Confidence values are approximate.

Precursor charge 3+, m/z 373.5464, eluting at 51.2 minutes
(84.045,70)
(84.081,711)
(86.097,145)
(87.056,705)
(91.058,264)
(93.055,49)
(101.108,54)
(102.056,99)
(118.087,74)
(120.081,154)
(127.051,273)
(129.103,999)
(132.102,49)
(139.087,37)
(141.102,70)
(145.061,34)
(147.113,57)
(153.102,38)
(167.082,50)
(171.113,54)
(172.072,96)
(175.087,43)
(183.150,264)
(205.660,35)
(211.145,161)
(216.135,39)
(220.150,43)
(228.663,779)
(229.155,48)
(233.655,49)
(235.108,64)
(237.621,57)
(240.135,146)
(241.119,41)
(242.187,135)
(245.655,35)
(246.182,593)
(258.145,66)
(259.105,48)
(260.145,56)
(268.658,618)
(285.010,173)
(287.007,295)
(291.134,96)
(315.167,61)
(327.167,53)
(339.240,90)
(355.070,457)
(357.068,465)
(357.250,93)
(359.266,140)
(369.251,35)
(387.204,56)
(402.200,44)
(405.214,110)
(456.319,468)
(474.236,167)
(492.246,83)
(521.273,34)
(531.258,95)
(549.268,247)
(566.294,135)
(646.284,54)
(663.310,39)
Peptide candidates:
* KEFSGNPIKV (0.99)
Mods: none; Molecular formula: C51H83N13O15; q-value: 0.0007; Protein's organism: Homo sapiens; Observed mass: 1117.617 Da; Residues the ladder does not order: K1-E2
Matched peaks: y1+ 118.087; y2+ 246.182; y3+ 359.266; y4+ 456.319; y4++ 228.663; b2+ 258.145; b3+ 405.214; b4+ 492.246; b5+ 549.268; b6+ 663.310; y2-NH3+ 229.155; y4-NH3++ 220.150; b2-H2O+ 240.135; b2-NH3+ 241.119; b3-H2O+ 387.204; b4-H2O+ 474.236; b4-H2O++ 237.621; b5-H2O+ 531.258; b6-NH3+ 646.284; a1+ 101.108; a5+ 521.273; int(SGN) 259.105; int(PIK) 339.240; imm(E-H2O) 84.045; imm(K-NH3) 84.081; imm(L/I) 86.097; imm(N) 87.056; imm(E) 102.056; imm(F) 120.081

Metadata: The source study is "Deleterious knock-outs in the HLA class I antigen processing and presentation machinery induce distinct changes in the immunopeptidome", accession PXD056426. Sampled organism(s): Homo sapiens. Conditions of this sample: strain: HAP1; material: cultured cells; extract: HLA class I immunopeptides (W6/32 immunoprecipitation). No protease step here; the peptides were measured undigested. Data were collected with HCD fragmentation on Q Exactive HF.